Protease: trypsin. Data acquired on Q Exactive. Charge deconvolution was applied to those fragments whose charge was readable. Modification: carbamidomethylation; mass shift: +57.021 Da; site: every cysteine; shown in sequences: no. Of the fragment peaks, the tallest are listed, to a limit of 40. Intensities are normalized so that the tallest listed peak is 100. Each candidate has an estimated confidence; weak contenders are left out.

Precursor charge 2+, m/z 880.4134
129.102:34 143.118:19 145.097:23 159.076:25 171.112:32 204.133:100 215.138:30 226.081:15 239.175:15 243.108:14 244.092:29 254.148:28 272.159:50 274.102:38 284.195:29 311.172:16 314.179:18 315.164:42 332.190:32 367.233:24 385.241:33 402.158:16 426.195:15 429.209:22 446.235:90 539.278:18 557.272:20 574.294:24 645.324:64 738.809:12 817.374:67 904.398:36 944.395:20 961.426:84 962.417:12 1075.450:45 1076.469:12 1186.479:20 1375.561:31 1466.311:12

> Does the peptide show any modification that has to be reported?
No modifications to list.

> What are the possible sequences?
LGITGDQNGSGDAQNQGK (0.99)

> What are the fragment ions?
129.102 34 y1-H2O
143.118 19 a2
145.097 23 none
159.076 25 int. TG
171.112 32 b2
204.133 100 y2
215.138 30 int. IT
226.081 15 none
239.175 15 none
243.108 14 int. QN
244.092 29 int. DQ
254.148 28 int. GIT-H2O
272.159 50 int. GIT
274.102 38 int. TGD
284.195 29 b3
311.172 16 none
314.179 18 y3-H2O
315.164 42 y3-NH3
332.190 32 y3
367.233 24 b4-H2O
385.241 33 b4
402.158 16 int. TGDQ
426.195 15 none
429.209 22 y4-NH3
446.235 90 y4
539.278 18 b6-H2O
557.272 20 y5-NH3
574.294 24 y5
645.324 64 y6
738.809 12 y15^2+
817.374 67 y8
904.398 36 y9
944.395 20 y10-NH3
961.426 84 y10
962.417 12 none
1075.450 45 y11
1076.469 12 none
1186.479 20 y12-NH3
1375.561 31 y14
1466.311 12 none

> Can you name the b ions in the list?
b2, b3 and b4.

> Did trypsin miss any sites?
It has none.

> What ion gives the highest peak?
m/z 204.133 is labelled y2, which refers to the last 2 residues (GK), charge 1+.

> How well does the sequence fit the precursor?
The expected m/z is 880.4139, making the error -0.6 ppm.